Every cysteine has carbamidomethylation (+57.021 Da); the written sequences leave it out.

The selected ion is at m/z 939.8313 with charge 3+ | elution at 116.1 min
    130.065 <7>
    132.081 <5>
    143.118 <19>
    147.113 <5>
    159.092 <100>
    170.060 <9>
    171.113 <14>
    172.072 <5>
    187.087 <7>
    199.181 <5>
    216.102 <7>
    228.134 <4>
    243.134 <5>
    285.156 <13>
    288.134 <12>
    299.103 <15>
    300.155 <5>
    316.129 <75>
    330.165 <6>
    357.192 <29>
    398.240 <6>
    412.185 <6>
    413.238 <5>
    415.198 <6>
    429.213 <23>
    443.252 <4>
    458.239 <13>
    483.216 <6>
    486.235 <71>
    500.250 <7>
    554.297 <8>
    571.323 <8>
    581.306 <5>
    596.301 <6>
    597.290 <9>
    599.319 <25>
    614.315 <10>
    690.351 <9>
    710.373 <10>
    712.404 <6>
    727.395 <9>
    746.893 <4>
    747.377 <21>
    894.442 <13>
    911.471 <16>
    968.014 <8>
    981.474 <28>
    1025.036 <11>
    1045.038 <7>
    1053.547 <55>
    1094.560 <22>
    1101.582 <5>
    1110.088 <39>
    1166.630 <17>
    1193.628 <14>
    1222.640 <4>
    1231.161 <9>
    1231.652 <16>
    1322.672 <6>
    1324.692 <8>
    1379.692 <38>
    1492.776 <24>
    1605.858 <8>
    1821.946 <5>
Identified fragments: 159.09 -> Imm-W; 316.13 -> WE internal; 486.24 -> b4; 1053.55 -> y20^2; 1110.09 -> y21^2; 1379.69 -> y13; 357.19 -> b3; 981.47 -> y9; 599.32 -> b5; 1492.78 -> y14; 429.21 -> WEI internal; 1094.56 -> y10; 747.38 -> y7; 143.12 -> a2; 1166.63 -> y22^2; 1231.65 -> y23^2 iso1; 911.47 -> y17^2; 171.11 -> b2; 1193.63 -> y11; 285.16 -> LGN internal; 894.44 -> y8; 458.24 -> a4; 288.13 -> WE-28 internal; 1025.04 -> y19^2; 1231.16 -> y23^2; 690.35 -> y6; 571.32 -> a5; 968.01 -> y18^2; 1605.86 -> y15; 1045.04 -> y20-17^2; 415.20 -> VWE internal; 1322.67 -> y12; 330.17 -> LSE internal; 398.24 -> ILGN internal; 712.40 -> b6; 413.24 -> EILG internal; 147.11 -> y1; 300.16 -> LGE internal; 1101.58 -> y21-17^2; 243.13 -> EI internal; 172.07 -> GN internal; 581.31 -> b5-18; 1821.95 -> y17; 746.89 -> y14^2; 1222.64 -> y23-17^2; 443.25 -> LSEI internal; 228.13 -> NL internal
Rank 1: AVWEILGNLSEILGEVLSFGGNRTDK (secure, 99%)
Calculated monoisotopic mass: 2816.4709 Da | Mass error: +0.4 ppm | Matched intensity: 86% | Bond coverage: 19 of 25 | Protein match: BAG family molecular chaperone regulator 5 (Bag5, Q8CI32) | Neutral mass: 2816.472 Da | Residues the ladder does not order: A1-V2, S10-E11, G21-D25

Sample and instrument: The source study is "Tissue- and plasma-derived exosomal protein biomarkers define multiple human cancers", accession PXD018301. Organisms in this study: Homo sapiens and Mus musculus. Protein digestion was performed with trypsin. Fragment ions were generated by HCD.